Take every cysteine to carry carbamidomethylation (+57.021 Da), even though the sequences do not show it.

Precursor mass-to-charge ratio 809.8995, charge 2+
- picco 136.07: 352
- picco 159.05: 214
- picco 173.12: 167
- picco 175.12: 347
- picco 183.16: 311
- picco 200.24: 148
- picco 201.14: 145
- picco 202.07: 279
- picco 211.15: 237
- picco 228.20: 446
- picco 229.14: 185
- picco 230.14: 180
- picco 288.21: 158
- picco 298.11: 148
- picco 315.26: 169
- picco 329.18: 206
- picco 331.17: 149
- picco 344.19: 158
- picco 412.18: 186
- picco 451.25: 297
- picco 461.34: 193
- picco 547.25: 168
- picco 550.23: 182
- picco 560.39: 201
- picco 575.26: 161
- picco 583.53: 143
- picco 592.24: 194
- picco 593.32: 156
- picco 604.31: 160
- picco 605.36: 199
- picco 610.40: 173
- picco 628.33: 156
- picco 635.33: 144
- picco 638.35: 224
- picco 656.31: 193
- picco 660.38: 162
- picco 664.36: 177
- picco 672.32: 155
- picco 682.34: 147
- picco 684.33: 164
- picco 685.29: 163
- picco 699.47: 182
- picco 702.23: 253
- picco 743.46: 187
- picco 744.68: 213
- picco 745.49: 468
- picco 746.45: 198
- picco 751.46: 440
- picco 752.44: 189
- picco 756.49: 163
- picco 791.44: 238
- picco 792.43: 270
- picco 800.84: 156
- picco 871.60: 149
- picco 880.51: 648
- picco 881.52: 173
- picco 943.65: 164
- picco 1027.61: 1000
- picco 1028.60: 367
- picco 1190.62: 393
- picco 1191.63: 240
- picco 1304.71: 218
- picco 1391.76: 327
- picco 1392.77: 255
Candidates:
#1 LNSNYFESNVYLR (99%)
Modifications: none
Formula: C73H107N19O23
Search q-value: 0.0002
Protein match: Uncharacterized protein (Tb07.33N13.330, Q582L8)
Species: Trypanosoma brucei
Residues whose order the peaks leave open: L1-N2, N9-V10
Fragment annotation:
- picco 136.07: 352 [Imm-Y]
- picco 159.05: 214 [none]
- picco 173.12: 167 [none]
- picco 175.12: 347 [y1]
- picco 183.16: 311 [none]
- picco 200.24: 148 [a2]
- picco 201.14: 145 [none]
- picco 202.07: 279 [none]
- picco 211.15: 237 [b2-NH3]
- picco 228.20: 446 [b2]
- picco 229.14: 185 [none]
- picco 230.14: 180 [none]
- picco 288.21: 158 [y2]
- picco 298.11: 148 [b3-NH3]
- picco 315.26: 169 [b3]
- picco 329.18: 206 [none]
- picco 331.17: 149 [none]
- picco 344.19: 158 [none]
- picco 412.18: 186 [b4-NH3]
- picco 451.25: 297 [y3]
- picco 461.34: 193 [none]
- picco 547.25: 168 [none]
- picco 550.23: 182 [none]
- picco 560.39: 201 [none]
- picco 575.26: 161 [b5-NH3]
- picco 583.53: 143 [none]
- picco 592.24: 194 [b5]
- picco 593.32: 156 [none]
- picco 604.31: 160 [none]
- picco 605.36: 199 [none]
- picco 610.40: 173 [none]
- picco 628.33: 156 [none]
- picco 635.33: 144 [none]
- picco 638.35: 224 [none]
- picco 656.31: 193 [none]
- picco 660.38: 162 [none]
- picco 664.36: 177 [y5]
- picco 672.32: 155 [none]
- picco 682.34: 147 [none]
- picco 684.33: 164 [none]
- picco 685.29: 163 [none]
- picco 699.47: 182 [none]
- picco 702.23: 253 [none]
- picco 743.46: 187 [none]
- picco 744.68: 213 [none]
- picco 745.49: 468 [none]
- picco 746.45: 198 [none]
- picco 751.46: 440 [y6]
- picco 752.44: 189 [y6 iso1]
- picco 756.49: 163 [none]
- picco 791.44: 238 [none]
- picco 792.43: 270 [none]
- picco 800.84: 156 [parent-H2O++]
- picco 871.60: 149 [none]
- picco 880.51: 648 [y7]
- picco 881.52: 173 [y7 iso1]
- picco 943.65: 164 [none]
- picco 1027.61: 1000 [y8]
- picco 1028.60: 367 [y8 iso1]
- picco 1190.62: 393 [y9]
- picco 1191.63: 240 [y9 iso1]
- picco 1304.71: 218 [y10]
- picco 1391.76: 327 [y11]
- picco 1392.77: 255 [y11 iso1]

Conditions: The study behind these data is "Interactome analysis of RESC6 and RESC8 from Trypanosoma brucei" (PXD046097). Species sampled: Trypanosoma brucei. Sample details: strain: procyclic form 29-13; material: mitochondrial extract; extract: streptavidin pulldown of biotinylated proteins; genotype: RESC6-TurboID, RESC14 RNAi. Proteins were proteolysed with trypsin. Spectra were recorded on Orbitrap Fusion Lumos using HCD fragmentation. Low-resolution MS/MS; allow 0.5 m/z on fragment masses.